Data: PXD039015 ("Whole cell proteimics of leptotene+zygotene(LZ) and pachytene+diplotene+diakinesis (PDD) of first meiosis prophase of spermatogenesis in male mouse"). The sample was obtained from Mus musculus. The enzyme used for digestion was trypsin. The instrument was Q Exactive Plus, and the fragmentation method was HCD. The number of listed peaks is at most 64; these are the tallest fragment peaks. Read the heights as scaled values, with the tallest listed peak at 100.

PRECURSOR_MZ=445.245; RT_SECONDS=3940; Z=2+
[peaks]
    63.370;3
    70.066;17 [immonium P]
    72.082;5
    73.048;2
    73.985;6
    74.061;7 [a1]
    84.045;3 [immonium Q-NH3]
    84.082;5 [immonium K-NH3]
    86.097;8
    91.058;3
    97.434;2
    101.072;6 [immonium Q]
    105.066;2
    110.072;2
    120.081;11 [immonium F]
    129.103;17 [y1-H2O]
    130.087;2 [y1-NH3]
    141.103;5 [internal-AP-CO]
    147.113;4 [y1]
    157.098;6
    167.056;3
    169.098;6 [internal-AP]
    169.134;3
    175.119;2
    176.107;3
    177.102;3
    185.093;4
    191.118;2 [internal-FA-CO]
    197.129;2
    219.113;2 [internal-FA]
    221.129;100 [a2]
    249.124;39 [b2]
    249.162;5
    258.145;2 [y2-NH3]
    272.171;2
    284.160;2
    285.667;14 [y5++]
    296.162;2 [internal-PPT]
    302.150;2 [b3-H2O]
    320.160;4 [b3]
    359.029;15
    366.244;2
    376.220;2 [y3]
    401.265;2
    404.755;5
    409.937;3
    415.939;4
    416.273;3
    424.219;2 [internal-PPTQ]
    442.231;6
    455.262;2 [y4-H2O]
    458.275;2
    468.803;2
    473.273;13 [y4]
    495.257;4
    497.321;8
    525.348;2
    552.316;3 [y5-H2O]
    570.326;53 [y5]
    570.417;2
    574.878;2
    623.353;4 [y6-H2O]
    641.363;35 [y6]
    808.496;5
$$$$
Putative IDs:
* TFAPPTQK | 0.99
Formula: C41H64N10O12
Calculated monoisotopic mass: 888.4705 Da
Share of listed intensity explained: 73%
From protein: Zinc finger CW-type PWWP domain protein 1 (Zcwpw1, Q6IR42)
Residues: 18-25
Organism: Mus musculus
Order not shown by the fragments: T1-F2, T6-Q7